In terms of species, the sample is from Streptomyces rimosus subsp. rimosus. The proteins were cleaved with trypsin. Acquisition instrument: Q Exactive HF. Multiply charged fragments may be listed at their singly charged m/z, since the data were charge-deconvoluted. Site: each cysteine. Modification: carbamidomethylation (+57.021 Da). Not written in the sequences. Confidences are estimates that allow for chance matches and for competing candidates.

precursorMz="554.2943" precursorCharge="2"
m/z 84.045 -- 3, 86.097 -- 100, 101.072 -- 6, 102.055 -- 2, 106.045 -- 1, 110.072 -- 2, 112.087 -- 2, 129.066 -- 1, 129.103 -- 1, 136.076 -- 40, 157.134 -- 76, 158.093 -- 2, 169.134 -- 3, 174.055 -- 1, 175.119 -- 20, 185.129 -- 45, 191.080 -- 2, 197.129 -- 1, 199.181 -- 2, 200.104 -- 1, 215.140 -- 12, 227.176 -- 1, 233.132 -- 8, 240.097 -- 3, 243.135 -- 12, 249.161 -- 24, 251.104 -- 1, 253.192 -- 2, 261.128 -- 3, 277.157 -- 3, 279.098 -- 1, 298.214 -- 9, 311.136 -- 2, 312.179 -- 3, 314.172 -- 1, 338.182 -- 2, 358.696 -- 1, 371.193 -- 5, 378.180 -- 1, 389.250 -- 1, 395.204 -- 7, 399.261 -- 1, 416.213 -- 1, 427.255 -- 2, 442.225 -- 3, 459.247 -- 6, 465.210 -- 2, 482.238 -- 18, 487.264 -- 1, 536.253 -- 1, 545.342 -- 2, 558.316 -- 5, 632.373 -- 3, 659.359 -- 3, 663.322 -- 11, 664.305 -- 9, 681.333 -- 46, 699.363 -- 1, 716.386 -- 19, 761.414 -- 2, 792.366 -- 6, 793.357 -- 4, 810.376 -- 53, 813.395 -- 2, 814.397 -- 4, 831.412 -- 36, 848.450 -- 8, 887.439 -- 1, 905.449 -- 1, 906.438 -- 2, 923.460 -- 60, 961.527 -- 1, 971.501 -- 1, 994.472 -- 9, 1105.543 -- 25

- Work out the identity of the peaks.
  175.119 y1
338.182 y2
395.204 y3
482.238 y4
681.333 y6
810.376 y7
923.460 y8
185.129 b2
298.214 b3
427.255 b4
158.093 y1-NH3
378.180 y3-NH3
465.210 y4-NH3
536.253 y5-NH3
663.322 y6-H2O
664.305 y6-NH3
792.366 y7-H2O
905.449 y8-H2O
906.438 y8-NH3
157.134 a2
399.261 a4
199.181 internal IL-CO
200.104 internal QA
215.140 internal LE-CO
227.176 internal IL
243.135 internal LE
371.193 internal LEQ
84.045 E-H2O immonium
86.097 L/I immonium
101.072 Q immonium
102.055 E immonium
112.087 R-NH3 immonium
136.076 Y immonium

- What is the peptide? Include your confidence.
  AILEQASGYR, probability 99%

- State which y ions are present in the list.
  y1, y2, y3, y4, y6, y7 and y8.

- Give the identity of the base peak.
  m/z 86.097 is identified as L/I immonium, representing the immonium ion of leucine or isoleucine.

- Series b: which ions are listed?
  b2, b3 and b4.

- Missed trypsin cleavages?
  No.